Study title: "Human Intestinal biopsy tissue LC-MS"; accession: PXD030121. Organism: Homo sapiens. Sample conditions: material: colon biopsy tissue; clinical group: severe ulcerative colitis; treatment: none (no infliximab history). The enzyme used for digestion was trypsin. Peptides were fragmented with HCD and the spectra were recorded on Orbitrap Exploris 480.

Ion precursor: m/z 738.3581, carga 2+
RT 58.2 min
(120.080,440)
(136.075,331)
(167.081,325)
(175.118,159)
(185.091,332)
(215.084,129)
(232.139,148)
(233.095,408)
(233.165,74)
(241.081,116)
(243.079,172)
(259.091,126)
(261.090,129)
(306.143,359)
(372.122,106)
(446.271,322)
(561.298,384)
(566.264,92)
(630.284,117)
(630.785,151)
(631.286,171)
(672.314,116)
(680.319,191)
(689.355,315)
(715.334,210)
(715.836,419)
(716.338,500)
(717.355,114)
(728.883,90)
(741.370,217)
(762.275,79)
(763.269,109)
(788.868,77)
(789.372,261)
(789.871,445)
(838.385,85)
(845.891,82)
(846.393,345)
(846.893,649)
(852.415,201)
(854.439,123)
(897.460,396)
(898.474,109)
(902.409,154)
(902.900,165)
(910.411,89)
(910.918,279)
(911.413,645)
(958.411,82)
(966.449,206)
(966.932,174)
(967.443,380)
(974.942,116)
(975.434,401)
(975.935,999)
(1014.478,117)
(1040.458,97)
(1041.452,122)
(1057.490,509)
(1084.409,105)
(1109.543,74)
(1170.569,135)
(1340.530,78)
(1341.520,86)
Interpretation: SAFLC[+57.0215]GVMK[+43.0058]TYR (about even, 40%); else anything else (about even, 60%)
Neutral mass: 1474.702 Da
Annotation: imm. F (120.080); imm. Y (136.075); y1 (175.118); b3 (306.143); y5 (741.370); y7 (897.460); y8-NH3 (1040.458); y8-NH3 M+1 (1041.452); y8 (1057.490); y9 (1170.569)